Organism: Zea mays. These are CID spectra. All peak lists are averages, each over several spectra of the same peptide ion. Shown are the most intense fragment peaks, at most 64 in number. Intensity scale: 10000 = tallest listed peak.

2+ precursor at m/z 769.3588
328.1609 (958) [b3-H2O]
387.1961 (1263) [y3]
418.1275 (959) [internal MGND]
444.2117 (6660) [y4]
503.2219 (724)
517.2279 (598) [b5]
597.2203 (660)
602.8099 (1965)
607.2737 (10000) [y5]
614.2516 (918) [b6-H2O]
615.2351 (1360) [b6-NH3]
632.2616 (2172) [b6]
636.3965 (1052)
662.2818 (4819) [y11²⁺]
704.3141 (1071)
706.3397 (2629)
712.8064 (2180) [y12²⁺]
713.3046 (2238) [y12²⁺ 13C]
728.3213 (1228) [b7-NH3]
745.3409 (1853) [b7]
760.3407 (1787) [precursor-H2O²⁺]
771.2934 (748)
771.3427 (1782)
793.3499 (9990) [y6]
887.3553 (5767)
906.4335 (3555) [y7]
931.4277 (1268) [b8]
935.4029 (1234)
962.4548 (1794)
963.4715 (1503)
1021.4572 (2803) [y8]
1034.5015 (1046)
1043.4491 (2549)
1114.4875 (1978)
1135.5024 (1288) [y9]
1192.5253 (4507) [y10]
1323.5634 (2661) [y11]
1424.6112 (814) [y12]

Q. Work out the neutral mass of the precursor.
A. 1536.703 Da, where the mass equals 2 times (m/z − 1.00728).

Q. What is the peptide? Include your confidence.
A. ITMGNDLWYGPDR
Certainty: 99%
Alternative assignments: none close

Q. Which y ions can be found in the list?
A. y3, y4, y5, y6, y7, y8, y9, y10, y11 and y12.

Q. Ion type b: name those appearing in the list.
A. b5, b6, b7 and b8.

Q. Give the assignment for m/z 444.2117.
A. The signal at m/z 444.2117 corresponds to y4, namely the last 4 residues (GPDR), charge 1+.

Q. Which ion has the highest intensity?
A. m/z 607.2737 is labelled y5, which refers to the last 5 residues (YGPDR), charge 1+.